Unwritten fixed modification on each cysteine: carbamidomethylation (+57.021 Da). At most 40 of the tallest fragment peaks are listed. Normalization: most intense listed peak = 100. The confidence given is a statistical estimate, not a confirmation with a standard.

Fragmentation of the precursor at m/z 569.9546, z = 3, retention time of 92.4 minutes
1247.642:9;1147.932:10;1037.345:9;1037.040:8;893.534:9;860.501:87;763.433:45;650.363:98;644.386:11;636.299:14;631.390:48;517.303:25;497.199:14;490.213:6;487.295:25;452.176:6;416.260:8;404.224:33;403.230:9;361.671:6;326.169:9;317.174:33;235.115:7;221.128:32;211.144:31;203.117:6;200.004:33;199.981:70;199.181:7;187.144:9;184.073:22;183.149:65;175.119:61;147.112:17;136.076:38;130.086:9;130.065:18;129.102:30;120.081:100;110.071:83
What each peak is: 175.119 y1 | 416.260 y3 | 487.295 y4 | 650.363 y5 | 763.433 y6 | 860.501 y7 | 317.174 y5-NH3²⁺ | 497.199 b5-H2O | 183.149 internal PI-CO | 211.144 internal PI | 120.081 F immonium | 136.076 Y immonium
Assignment: EGDNVWFPIYAIQR (good)
Modifications: none
Formula: C80H114N20O22
Theoretical neutral mass: 1706.8417 Da
Mass error: +0.2 ppm
Explained intensity: 52%
Taxon: Apis mellifera

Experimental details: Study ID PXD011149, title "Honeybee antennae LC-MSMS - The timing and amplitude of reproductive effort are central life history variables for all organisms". Biological source: Apis mellifera. Cleavage enzyme: trypsin. Mass spectrometer: Q Exactive.